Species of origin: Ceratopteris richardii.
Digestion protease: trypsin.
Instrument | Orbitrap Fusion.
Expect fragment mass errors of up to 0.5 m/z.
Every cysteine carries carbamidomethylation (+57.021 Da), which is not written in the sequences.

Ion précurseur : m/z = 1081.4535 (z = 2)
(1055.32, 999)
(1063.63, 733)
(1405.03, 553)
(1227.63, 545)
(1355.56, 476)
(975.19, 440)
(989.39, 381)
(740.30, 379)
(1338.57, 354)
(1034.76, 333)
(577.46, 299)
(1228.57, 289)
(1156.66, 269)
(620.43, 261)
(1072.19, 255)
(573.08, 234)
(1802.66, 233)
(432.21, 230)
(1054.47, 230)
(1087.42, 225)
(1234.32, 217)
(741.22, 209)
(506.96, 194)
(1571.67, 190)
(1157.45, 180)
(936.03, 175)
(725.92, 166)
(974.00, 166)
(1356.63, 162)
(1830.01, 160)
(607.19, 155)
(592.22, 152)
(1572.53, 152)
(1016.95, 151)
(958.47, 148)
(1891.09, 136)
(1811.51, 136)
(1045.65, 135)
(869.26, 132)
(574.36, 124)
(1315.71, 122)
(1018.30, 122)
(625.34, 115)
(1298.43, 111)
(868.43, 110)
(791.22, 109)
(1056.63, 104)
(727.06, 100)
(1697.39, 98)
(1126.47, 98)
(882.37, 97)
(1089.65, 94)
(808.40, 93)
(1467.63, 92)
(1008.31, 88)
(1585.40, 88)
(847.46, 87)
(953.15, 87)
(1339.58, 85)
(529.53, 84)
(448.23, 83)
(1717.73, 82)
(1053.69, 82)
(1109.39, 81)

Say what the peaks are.
y4 448.23
b7-18 573.08
b7-17 574.36
y5 577.46
y6 740.30
y6 M+1 741.22
y7 869.26
y19^2 974.00
b11-17 989.39
y9 1055.32
y10 1156.66
y11 1227.63
y11 M+1 1228.57
y12-17 1338.57
y12-17 M+1 1339.58
y12 1355.56
y12 M+1 1356.63
y13-17 1467.63
y14 1571.67
y14 M+1 1572.53
y17 1802.66

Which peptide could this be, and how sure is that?
1. QSGSSGSSEQATDAEYEDVSK	99%